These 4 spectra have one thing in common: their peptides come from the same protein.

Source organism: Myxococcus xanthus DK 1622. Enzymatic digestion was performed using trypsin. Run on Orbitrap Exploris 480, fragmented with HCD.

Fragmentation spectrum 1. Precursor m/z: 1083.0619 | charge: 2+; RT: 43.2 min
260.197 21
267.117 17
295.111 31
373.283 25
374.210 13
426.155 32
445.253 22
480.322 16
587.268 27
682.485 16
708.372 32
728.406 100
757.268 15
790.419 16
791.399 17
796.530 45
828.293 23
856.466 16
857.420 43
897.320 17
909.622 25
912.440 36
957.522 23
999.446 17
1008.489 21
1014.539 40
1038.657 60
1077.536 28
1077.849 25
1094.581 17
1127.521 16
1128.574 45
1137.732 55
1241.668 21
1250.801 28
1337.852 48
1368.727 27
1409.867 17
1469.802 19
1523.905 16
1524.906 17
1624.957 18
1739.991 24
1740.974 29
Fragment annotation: 1038.657 y9, 1137.732 y10, 1337.852 y12, 796.530 y7, 426.155 b3, 295.111 b2, 1250.801 y11, 373.283 y3, 909.622 y8, 1739.991 y16, 828.293 b7, 260.197 y2, 1624.957 y15, 267.117 a2, 897.320 b8-H2O, 1524.906 y14 iso1, 682.485 y6, 1523.905 y14, 757.268 b6
Shortlist:
* M[+15.9949]FMDTDASLVEINPLVILK [fairly high]
* MFM[+15.9949]DTDASLVEINPLVILK [very low]
Same sequence; the site is what is uncertain.

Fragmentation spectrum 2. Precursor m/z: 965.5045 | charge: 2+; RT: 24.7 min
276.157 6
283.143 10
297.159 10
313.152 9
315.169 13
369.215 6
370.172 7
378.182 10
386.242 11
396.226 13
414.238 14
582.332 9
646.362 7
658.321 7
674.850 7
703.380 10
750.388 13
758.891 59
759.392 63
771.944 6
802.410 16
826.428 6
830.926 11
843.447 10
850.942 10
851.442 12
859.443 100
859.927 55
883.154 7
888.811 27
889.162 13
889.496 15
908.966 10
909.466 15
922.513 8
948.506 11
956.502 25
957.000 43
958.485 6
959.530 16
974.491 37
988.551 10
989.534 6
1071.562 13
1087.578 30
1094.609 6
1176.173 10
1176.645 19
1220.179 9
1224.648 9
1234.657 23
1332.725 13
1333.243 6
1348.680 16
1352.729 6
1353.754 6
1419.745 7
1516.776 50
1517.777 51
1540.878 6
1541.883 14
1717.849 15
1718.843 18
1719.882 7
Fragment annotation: 859.443 y18++, 759.392 y15++ iso1, 758.891 y15++, 1517.777 y15 iso1, 1516.776 y15, 957.000 prec-NH3++, 974.491 y10, 1087.578 y11, 956.502 b10, 1234.657 y12, 1718.843 y18 iso1, 802.410 y16++, 1348.680 y13, 1717.849 y18, 909.466 y19++ iso1, 414.238 b5, 1071.562 b11, 750.388 y15-NH3++, 396.226 b5-H2O, 386.242 y3-H2O, 830.926 y17++, 908.966 y19++, 703.380 y7, 843.447 b9, 283.143 internal PAN, 313.152 internal GSPA, 582.332 b7, 658.321 internal PANFLD, 370.172 internal SPAN, 674.850 y13++, 1419.745 y14, 646.362 y6, 276.157 y2, 826.428 b9-NH3
Shortlist:
* LVGGSPANFLDVGGGANKEK [high]

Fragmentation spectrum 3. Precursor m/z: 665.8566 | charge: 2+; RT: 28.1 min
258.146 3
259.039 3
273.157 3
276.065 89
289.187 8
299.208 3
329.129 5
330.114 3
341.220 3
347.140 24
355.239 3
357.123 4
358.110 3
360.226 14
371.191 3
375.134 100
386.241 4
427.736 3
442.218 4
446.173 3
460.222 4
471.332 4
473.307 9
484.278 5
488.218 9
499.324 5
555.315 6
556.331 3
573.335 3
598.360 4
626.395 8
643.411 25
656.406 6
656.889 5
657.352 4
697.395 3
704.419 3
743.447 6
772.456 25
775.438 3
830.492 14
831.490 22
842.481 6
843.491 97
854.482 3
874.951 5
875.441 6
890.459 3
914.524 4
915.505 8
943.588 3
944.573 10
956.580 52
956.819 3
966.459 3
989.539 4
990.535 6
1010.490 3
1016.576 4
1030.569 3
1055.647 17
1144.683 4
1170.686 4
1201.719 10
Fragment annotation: 375.134 b3, 843.491 y9, 276.065 b2, 956.580 y10, 643.411 y7, 772.456 y8, 347.140 a3, 1055.647 y11, 360.226 y4, 488.218 b4, 473.307 y5, 289.187 y3, 357.123 b3-H2O, 460.222 a4, 371.191 internal IAEG
Shortlist:
* C[+57.0215]DVIAEGIIAAAK [high]

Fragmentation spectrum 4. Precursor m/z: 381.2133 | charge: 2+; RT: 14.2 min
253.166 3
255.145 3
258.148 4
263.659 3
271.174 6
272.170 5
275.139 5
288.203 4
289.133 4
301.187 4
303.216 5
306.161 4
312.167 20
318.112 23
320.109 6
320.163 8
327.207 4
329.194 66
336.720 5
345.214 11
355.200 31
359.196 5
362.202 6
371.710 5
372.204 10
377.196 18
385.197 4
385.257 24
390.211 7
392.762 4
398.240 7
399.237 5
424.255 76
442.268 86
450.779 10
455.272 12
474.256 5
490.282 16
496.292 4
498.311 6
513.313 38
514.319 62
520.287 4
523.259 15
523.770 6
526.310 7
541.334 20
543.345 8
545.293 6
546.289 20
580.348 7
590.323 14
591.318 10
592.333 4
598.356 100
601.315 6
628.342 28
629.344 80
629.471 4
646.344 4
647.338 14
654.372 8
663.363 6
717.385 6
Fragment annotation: 598.356 y6, 442.268 y4, 424.255 y4-H2O, 355.200 internal GVPT, 541.334 y5, 345.214 y3, 372.204 prec-H2O++, 320.163 b3, 580.348 y6-H2O, 271.174 y5++, 327.207 y3-H2O
Shortlist:
* YGVPTPK [fairly high]
Probable second peptide in the scan: MDALPGR (2+, m/z 380.19): 318.112 b3, 329.194 y3, 513.313 y5, 628.342 y6

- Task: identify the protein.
  Succinate--CoA ligase [ADP-forming] subunit beta (sucC, Q1D6I9).

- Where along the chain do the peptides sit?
  YGVPTPK (15-21), MFMDTDASLVEINPLVILK (187-205), LVGGSPANFLDVGGGANKEK (278-297), CDVIAEGIIAAAK (325-337).

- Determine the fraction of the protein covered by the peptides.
  Covered: 59 of 386 residues = 15%.